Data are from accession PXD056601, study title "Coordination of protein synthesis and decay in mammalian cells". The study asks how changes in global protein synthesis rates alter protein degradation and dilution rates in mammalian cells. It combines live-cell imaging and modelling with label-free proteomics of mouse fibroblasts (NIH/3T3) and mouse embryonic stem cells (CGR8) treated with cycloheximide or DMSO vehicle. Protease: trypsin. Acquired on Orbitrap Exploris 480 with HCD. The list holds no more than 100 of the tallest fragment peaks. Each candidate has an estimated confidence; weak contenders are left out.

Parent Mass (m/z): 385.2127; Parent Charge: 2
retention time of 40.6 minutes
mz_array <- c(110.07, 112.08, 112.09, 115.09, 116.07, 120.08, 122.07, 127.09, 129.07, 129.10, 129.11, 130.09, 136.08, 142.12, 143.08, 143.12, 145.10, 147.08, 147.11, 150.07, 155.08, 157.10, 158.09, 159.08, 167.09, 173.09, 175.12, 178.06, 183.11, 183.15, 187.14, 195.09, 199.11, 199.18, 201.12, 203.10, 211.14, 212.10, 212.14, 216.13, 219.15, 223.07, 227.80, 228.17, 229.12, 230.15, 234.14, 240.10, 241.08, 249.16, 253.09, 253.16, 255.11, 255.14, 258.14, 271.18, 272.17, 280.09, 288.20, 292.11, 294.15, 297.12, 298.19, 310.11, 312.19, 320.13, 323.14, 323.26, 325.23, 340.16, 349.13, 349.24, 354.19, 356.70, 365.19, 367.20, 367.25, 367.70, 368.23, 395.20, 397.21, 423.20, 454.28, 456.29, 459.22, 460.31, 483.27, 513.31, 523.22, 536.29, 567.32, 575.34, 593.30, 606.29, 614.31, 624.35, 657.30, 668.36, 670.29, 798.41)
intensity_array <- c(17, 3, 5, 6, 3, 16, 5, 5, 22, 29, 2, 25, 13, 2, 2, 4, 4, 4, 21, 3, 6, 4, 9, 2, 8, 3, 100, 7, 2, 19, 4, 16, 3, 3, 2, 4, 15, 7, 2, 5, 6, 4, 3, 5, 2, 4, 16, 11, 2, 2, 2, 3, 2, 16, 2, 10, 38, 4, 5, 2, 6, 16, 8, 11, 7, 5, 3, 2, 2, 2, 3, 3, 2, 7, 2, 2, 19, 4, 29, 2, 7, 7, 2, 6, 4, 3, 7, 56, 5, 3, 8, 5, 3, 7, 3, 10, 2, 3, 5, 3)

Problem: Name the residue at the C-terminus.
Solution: K = lysine.

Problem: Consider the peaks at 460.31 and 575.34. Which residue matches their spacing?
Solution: The gap comes to 115.03. The residue that fits is aspartate (D), residue mass 115.03.

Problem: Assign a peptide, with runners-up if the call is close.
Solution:
1) GHDLLSK: 99%

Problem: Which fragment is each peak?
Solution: 110.07 (imm H), 129.10 (y1-H2O+), 130.09 (y1-NH3+), 147.11 (y1+), 167.09 (a2+), 195.09 (b2+), 212.10 (b4++), 216.13 (y2-H2O+), 234.14 (y2+), 292.11 (b3-H2O+), 310.11 (b3+), 356.70 (y6++), 395.20 (a4+), 423.20 (b4+), 460.31 (y4+), 536.29 (b5+), 575.34 (y5+)

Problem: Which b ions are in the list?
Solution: b2, b3, b4 and b5.

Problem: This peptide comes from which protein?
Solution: Filamin A-interacting protein 1-like (Filip1l, Q6P6L0), residues 576 to 582.